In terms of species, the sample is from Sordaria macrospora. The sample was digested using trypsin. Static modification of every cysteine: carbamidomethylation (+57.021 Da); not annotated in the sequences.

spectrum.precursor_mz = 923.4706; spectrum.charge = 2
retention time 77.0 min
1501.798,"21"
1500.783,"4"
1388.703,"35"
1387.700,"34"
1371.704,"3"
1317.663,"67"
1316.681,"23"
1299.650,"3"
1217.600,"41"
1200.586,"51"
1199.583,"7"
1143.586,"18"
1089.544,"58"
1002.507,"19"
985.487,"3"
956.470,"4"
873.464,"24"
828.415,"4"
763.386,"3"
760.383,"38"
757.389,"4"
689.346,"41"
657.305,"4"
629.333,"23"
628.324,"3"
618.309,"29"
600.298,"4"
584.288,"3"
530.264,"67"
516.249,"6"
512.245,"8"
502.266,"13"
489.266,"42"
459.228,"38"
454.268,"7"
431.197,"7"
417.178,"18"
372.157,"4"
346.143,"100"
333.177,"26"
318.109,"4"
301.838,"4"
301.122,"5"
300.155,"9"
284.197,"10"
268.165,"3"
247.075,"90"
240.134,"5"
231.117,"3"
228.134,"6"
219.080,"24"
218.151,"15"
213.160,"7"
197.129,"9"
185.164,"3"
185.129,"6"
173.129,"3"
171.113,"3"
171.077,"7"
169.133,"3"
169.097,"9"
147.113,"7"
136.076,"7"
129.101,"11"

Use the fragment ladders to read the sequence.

The precursor m/z of 923.4706 at charge 2+ translates to a neutral mass of 1844.927 Da.

y-ion series, C-terminus onward, starting at 19.018 (water plus a proton):
y1 147.113: +128.095 = K
y2 218.151: +71.038 = A
y3 333.177: +115.026 = D
y 489.266: +156.089 = a gap consistent with R, or G + V
y 618.309: +129.043 = E
y 689.346: +71.037 = A
y 760.383: +71.037 = A
y 873.464: +113.081 = L/I
y 1002.507: +129.043 = E
y 1089.544: +87.037 = S
y 1217.600: +128.056 = Q
y 1316.681: +99.081 = V
y 1387.700: +71.019 = A
y 1500.783: +113.083 = L/I
Gap from the last y ion to MH+: 345.15 = a gap, not read here

b series, N-terminal end first, starting from the mass of a proton (1.007):
b2 247.075: +246.068 = a gap consistent with D + M
b3 346.143: +99.068 = V
b4 459.228: +113.085 = L/I
b5 530.264: +71.036 = A
b6 629.333: +99.069 = V
b7 757.389: +128.056 = Q

These steps get as far as <gap 246.068>VLAVQSELAAE<gap 156.089>DAK, leaving the gaps open. Any L could be I.

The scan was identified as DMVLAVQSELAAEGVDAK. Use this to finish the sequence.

DM weighs 246.067, for the gap of 246.068.
GV weighs 156.090, for the gap of 156.089.
The whole peptide comes to 1844.919 Da, against 1844.927 measured.

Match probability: 0.99
Fragment ions:
  129.101 y(1)-H2O
  147.113 y(1)
  171.113 internal-AV
  185.129 internal-LA
  185.164 internal-VL-CO
  213.160 internal-VL
  218.151 y(2)
  219.080 a(2)
  228.134 internal-VQ
  231.117 internal-MV
  247.075 b(2)
  284.197 internal-VLA
  333.177 y(3)
  346.143 b(3)
  459.228 b(4)
  489.266 y(5)
  502.266 a(5)
  530.264 b(5)
  600.298 y(6)-H2O
  618.309 y(6)
  629.333 b(6)
  689.346 y(7)
  757.389 b(7)
  760.383 y(8)
  873.464 y(9)
  985.487 y(10)-NH3
  1002.507 y(10)
  1089.544 y(11)
  1199.583 y(12)-H2O
  1200.586 y(12)-NH3
  1217.600 y(12)
  1299.650 y(13)-NH3
  1316.681 y(13)
  1387.700 y(14)
  1388.703 y(14) isotope
  1500.783 y(15)